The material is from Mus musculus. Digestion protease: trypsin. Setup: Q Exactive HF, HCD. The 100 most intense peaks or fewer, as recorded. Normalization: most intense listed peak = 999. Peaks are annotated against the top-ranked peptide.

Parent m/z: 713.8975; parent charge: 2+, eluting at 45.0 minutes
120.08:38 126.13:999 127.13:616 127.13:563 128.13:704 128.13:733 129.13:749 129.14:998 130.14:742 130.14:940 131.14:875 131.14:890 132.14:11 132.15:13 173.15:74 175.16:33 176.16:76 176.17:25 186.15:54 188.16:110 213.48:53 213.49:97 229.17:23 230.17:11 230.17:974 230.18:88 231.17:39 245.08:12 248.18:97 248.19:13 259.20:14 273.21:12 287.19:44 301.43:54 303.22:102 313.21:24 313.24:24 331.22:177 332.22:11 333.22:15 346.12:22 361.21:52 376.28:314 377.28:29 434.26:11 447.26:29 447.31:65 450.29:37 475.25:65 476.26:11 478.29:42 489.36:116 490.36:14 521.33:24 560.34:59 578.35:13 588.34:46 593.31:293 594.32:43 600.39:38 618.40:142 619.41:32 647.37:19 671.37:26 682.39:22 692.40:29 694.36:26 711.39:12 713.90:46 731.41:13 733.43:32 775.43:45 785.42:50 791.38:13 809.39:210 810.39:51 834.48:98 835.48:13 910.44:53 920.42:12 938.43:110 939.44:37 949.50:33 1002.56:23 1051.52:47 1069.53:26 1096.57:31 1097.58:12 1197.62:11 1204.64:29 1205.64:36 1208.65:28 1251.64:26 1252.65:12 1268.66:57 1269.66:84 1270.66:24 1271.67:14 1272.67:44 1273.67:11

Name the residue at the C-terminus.
Lysine (K)

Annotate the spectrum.
immonium F at 120.08; reporter ion at 126.13; reporter ion at 127.13; reporter ion at 127.13; reporter ion at 128.13; reporter ion at 128.13; reporter ion at 129.13; reporter ion at 129.14; reporter ion at 130.14; reporter ion at 130.14; reporter ion at 131.14; reporter ion at 131.14; reporter ion isotope at 132.14; reporter ion isotope at 132.15; tag ion at 230.17; tag ion isotope at 231.17; int. DE at 245.08; a1 at 303.22; b1 at 331.22; b1 isotope at 332.22; int. TDE at 346.12; y1 at 376.28; y1 isotope at 377.28; a2 at 450.29; y6²⁺ at 475.25; b2 at 478.29; y2 at 489.36; y2 isotope at 490.36; b3 at 593.31; b3 isotope at 594.32; y3-H2O at 600.39; y3 at 618.40; y3 isotope at 619.41; b4 at 694.36; precursor²⁺ at 713.90; y4 at 733.43; b5-H2O at 791.38; b5 at 809.39; b5 isotope at 810.39; y5 at 834.48; y5 isotope at 835.48; a6 at 910.44; b6-H2O at 920.42; b6 at 938.43; b6 isotope at 939.44; y6 at 949.50; b7 at 1051.52; y7 at 1096.57; y7 isotope at 1097.58

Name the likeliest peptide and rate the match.
[+229.1629]-TFDTDELK[+229.1629], probability 99%

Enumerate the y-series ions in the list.
y1, y2, y3, y4, y5, y6 and y7.

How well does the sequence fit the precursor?
The theoretical m/z is 713.8951, which gives an error of +3.3 ppm.

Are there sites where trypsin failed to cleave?
No, none.